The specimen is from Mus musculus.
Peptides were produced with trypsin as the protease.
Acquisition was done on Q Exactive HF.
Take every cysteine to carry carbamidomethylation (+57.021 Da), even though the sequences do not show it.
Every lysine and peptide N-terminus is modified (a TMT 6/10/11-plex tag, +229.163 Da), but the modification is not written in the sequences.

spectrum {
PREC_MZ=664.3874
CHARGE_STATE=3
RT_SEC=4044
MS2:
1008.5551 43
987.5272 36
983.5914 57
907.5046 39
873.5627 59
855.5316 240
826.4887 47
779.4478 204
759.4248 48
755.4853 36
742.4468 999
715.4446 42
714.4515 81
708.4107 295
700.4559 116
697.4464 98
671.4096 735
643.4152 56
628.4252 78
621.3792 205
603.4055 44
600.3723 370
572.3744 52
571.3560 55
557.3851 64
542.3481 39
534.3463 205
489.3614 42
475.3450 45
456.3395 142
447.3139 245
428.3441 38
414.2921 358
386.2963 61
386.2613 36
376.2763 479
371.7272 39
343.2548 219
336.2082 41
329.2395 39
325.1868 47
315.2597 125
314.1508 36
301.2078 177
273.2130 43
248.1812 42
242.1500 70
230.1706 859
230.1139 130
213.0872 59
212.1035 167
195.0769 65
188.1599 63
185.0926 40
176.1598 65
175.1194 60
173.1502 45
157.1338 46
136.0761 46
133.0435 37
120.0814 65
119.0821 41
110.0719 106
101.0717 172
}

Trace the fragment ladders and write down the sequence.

In neutral form, the 3+ precursor at m/z 664.3874 has a mass of 1990.140 Da.

Here is the y series, read from the C-terminus and starting from water plus a proton (19.018):
y1 376.2763: +357.2585 = K(+229.16)
y2 447.3139: +71.0376 = A
y3 534.3463: +87.0324 = S
y4 621.3792: +87.0329 = S
y5 708.4107: +87.0315 = S
y6 779.4478: +71.0371 = A
y7 907.5046: +128.0568 = Q
y8 1008.5551: +101.0505 = T
Gap between the last y ion and the whole peptide (MH+): 982.59 = an unread stretch

For the b series, read from the N-terminus and start from a proton (1.007):
b1 301.2078: +300.2005 = A with the terminal +229.16
b2 414.2921: +113.0843 = L/I
b3 600.3723: +186.0802 = W
b4 671.4096: +71.0373 = A
b5 742.4468: +71.0372 = A
b6 855.5316: +113.0848 = L/I
b7 983.5914: +128.0598 = Q

Peptide: AIWAALQTQASSSAK | calculated mass: 1990.125 Da. Caveat: nothing in these steps tells L from I.

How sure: 0.99
Peak identities:
101.0717 Imm-Q
212.1035 internal QT-H2O
230.1139 internal QT
230.1706 whole tag
242.1500 internal LQ
273.2130 a(1)
301.2078 b(1)
376.2763 y(1)
386.2963 a(2)
414.2921 b(2)
447.3139 y(2)
534.3463 y(3)
572.3744 a(3)
600.3723 b(3)
621.3792 y(4)
643.4152 a(4)
671.4096 b(4)
708.4107 y(5)
714.4515 a(5)
742.4468 b(5)
779.4478 y(6)
855.5316 b(6)
907.5046 y(7)
983.5914 b(7)
1008.5551 y(8)